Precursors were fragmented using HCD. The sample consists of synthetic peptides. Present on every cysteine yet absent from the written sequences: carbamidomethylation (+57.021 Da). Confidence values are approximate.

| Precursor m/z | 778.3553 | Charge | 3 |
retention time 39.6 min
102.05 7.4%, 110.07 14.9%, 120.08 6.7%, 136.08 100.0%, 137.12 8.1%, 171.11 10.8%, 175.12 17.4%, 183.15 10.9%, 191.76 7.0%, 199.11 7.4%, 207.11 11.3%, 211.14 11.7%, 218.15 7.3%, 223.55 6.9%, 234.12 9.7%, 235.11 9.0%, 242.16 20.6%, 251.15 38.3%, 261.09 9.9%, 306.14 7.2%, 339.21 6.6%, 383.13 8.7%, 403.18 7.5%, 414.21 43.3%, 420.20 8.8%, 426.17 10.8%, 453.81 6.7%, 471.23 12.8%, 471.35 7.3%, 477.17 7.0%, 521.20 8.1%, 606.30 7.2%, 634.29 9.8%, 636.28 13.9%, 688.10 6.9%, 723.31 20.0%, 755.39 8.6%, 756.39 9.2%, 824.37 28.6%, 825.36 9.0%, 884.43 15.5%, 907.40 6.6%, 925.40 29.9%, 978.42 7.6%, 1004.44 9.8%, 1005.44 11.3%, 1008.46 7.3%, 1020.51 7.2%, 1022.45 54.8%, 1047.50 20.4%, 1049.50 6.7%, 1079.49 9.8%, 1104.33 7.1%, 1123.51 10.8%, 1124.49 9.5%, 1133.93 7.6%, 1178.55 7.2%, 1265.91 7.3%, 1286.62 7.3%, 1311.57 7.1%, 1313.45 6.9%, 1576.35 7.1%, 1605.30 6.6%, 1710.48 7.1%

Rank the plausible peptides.
LHYPIMEYYTPTTSSENMR, probability 99%

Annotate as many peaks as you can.
175.12 is y1; 420.20 is y3; 636.28 is y5; 723.31 is y6; 824.37 is y7; 925.40 is y8; 1022.45 is y9; 1123.51 is y10; 251.15 is b2; 414.21 is b3; 755.39 is b6; 884.43 is b7; 1047.50 is b8; 907.40 is y8-H2O; 1004.44 is y9-H2O; 1005.44 is y9-NH3; 171.11 is internal TP-CO; 183.15 is internal PI-CO; 199.11 is internal TP; 211.14 is internal PI; 261.09 is internal ME; 634.29 is internal PIMEY; 102.05 is imm E; 110.07 is imm H; 136.08 is imm Y

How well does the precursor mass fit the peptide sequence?
m/z calculated: 778.3574. Resulting error: -2.7 ppm.

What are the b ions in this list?
b2, b3, b6, b7 and b8.

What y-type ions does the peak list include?
y1, y3, y5, y6, y7, y8, y9 and y10.